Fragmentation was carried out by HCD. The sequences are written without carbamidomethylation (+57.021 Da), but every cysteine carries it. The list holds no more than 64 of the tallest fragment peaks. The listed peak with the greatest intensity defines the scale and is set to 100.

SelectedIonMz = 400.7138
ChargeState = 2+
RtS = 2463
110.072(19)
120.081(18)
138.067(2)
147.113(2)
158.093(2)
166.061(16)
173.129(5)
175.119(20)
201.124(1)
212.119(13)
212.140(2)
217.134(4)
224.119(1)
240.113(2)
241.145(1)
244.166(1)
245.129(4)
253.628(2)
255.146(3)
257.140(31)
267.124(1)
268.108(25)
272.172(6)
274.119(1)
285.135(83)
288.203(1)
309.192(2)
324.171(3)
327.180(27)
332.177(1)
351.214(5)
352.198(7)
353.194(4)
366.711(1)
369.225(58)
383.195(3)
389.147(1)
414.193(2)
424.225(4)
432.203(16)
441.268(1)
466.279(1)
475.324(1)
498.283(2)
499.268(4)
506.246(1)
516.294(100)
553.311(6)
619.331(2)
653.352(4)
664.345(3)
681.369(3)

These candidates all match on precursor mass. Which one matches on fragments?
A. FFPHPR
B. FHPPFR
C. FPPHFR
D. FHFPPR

D fits best. Matching the b and y ions to the spectrum gives 4 for A, 5 for B, 4 for C and 8 for D.

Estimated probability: 99%
Fragment ions:
175.12	y(1)
272.17	y(2)
369.23	y(3)
516.29	y(4)
653.35	y(5)
327.18	y(5)++
285.14	b(2)
432.20	b(3)
158.09	y(1)-NH3
255.15	y(2)-NH3
351.21	y(3)-H2O
352.20	y(3)-NH3
498.28	y(4)-H2O
499.27	y(4)-NH3
267.12	b(2)-H2O
414.19	b(3)-H2O
257.14	a(2)
217.13	int FP-CO
245.13	int FP
110.07	H immonium
120.08	F immonium